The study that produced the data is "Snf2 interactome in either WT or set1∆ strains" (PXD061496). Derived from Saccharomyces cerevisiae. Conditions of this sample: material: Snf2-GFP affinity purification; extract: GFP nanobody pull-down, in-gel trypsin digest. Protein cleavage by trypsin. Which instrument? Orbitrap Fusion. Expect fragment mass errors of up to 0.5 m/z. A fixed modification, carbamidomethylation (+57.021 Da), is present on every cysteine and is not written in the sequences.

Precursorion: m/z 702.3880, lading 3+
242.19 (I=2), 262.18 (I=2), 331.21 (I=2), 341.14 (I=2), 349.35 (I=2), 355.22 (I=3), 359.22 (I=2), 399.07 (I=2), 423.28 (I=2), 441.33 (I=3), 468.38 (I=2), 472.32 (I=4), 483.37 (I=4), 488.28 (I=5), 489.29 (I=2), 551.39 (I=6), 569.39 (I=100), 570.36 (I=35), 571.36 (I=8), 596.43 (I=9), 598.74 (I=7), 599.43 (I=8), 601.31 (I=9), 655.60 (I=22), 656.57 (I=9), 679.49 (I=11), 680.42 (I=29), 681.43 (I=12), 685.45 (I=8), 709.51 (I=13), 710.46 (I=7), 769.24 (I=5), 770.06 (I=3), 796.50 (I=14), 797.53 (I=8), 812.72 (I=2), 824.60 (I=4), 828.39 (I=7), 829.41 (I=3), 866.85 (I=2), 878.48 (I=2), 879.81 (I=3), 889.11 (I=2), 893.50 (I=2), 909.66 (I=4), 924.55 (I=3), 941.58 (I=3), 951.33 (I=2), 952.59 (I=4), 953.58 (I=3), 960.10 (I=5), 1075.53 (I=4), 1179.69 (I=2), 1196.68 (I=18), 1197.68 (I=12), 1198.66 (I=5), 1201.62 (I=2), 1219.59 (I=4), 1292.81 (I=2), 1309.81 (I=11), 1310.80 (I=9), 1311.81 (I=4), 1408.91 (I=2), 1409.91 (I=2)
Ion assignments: 242.19 (b2) | 262.18 (y2) | 355.22 (b3) | 472.32 (y4) | 483.37 (b4) | 551.39 (y5-H2O) | 569.39 (y5) | 570.36 (y5+i) | 596.43 (b5) | 655.60 (b11²⁺) | 679.49 (y6-H2O) | 680.42 (y6-NH3) | 681.43 (y6-NH3+i) | 709.51 (b6) | 710.46 (b6+i) | 796.50 (y7) | 797.53 (y7+i) | 824.60 (b7) | 909.66 (y8) | 952.59 (b8) | 953.58 (b8+i) | 1196.68 (b10) | 1197.68 (b10+i) | 1309.81 (b11) | 1310.80 (b11+i) | 1408.91 (b12) | 1409.91 (b12+i)
First choice: QILQILDQDELVQPPLDK [0.99]
Modified residues: none
Monoisotopic mass: 2104.1416 Da
Precursor error: +0.3 ppm
Explained intensity: 71%
Protein: SWI/SNF global transcription activator complex subunit SWP82 (SWP82, P43554)
Protein positions: 45-62
Organism: Saccharomyces cerevisiae
Neutral mass: 2104.142 Da